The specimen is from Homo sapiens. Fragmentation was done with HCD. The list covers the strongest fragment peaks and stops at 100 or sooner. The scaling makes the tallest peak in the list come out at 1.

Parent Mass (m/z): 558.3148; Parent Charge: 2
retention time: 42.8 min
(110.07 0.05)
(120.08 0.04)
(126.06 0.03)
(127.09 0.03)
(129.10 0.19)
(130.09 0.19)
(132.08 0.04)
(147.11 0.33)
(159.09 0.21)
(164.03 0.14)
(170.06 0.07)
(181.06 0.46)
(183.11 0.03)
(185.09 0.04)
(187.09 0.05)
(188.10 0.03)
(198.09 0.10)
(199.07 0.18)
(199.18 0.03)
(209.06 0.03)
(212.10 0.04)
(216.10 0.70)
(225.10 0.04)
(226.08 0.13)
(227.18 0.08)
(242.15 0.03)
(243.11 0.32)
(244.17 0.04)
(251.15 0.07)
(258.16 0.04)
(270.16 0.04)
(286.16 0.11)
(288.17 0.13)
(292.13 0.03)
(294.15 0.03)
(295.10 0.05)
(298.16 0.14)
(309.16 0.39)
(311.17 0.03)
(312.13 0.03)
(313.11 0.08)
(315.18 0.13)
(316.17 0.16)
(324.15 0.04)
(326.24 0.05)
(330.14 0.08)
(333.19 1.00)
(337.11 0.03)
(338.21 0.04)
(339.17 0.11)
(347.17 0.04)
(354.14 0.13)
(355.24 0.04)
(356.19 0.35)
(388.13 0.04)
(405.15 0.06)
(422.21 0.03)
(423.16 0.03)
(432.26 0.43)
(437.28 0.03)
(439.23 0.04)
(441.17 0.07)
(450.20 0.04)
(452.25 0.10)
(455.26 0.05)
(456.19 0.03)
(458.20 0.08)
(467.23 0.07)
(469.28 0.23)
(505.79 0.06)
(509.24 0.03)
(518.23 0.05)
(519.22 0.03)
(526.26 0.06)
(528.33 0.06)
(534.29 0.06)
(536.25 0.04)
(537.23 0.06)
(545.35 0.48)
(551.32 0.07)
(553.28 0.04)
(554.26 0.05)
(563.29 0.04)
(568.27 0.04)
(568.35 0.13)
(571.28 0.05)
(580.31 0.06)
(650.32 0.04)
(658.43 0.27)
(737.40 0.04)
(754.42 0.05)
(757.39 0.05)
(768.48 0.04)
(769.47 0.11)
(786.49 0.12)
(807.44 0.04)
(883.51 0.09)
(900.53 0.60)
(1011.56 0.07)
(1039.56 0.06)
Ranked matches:
- SQNQILVWK, probability 99%
Modifications: none
Elemental formula: C51H82N14O14
Calculated monoisotopic mass: 1114.6135 Da
Explained intensity: 63%
Species: Homo sapiens
Measured neutral mass: 1114.615 Da
Order not shown by the fragments: S1-Q2
Fragment assignments:
129.10 y1-H2O
130.09 y1-NH3
147.11 y1
159.09 imm. W
188.10 a2
198.09 b2-H2O
199.07 b2-NH3
199.18 internal IL-CO
216.10 b2
227.18 internal IL
242.15 internal QI
243.11 internal QN
258.16 internal VW-CO
286.16 internal VW
312.13 b3-H2O
313.11 b3-NH3
315.18 y2-H2O
316.17 y2-NH3
326.24 internal ILV
330.14 b3
333.19 y2
355.24 internal QIL
356.19 internal NQI
432.26 y3
441.17 b4-NH3
458.20 b4
469.28 internal NQIL
545.35 y4
553.28 b5-H2O
554.26 b5-NH3
571.28 b5
658.43 y5
769.47 y6-NH3
786.49 y6
883.51 y7-NH3
900.53 y7
1011.56 y8-NH3